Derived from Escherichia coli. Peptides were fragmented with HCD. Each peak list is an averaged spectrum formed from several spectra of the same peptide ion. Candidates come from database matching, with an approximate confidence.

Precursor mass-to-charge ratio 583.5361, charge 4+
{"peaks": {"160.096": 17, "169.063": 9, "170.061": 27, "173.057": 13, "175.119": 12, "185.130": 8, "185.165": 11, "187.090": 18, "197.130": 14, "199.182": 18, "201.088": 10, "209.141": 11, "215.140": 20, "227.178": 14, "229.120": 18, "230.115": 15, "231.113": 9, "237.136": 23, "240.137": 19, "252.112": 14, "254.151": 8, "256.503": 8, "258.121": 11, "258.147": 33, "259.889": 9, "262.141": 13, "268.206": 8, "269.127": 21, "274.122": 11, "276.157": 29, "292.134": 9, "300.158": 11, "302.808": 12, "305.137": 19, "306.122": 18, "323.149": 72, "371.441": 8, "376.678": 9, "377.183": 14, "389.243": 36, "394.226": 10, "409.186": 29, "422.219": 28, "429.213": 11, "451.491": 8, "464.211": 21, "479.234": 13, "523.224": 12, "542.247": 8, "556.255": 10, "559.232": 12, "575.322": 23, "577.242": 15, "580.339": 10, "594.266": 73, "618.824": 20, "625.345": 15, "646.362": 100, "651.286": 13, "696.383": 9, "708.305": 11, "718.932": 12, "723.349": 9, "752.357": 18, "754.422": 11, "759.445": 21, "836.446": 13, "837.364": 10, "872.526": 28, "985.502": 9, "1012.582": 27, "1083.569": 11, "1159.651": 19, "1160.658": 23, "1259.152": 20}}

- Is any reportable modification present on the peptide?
  Yes, modified as follows: acetylation on T9 and oxidation on M13.

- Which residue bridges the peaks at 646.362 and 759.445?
  Gap 113.083: leucine or isoleucine (L/I), residue mass 113.084.

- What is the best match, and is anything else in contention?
  ANHVGDWGT[Acetyl]QFGM[Oxidation]LIAWLEK (0.95)

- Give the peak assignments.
  m/z 276.157: y2
m/z 389.243: y3
m/z 575.322: y4
m/z 646.362: y5
m/z 759.445: y6
m/z 872.526: y7
m/z 323.149: b3
m/z 422.219: b4
m/z 479.234: b5
m/z 594.266: b6
m/z 837.364: b8
m/z 258.147: y2-H2O
m/z 1012.582: y9-CH4SO
m/z 1159.651: y10-CH4SO
m/z 169.063: b2-NH3
m/z 305.137: b3-H2O
m/z 306.122: b3-NH3
m/z 231.113: b5-H2O++
m/z 577.242: b6-NH3
m/z 394.226: a4
m/z 409.186: int(HVGD)
m/z 429.213: int(WLE)
m/z 1160.658: y10-CH4SO M+1

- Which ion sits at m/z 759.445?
  That's y6 at m/z 759.445, in other words the last 6 residues (IAWLEK), charge 1+.